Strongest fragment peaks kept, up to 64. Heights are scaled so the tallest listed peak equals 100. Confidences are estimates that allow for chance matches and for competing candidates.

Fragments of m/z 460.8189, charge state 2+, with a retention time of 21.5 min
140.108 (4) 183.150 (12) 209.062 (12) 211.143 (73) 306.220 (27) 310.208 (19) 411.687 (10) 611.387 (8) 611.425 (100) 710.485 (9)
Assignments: {"b1": 140.108, "a2": 183.150, "b2": 211.143, "y5(2+)": 306.220, "b3": 310.208, "y5": 611.425, "y6": 710.485}
Hits:
  (+26)-LAVPIILR, about even

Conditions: Protease used: trypsin. Fragmentation | HCD.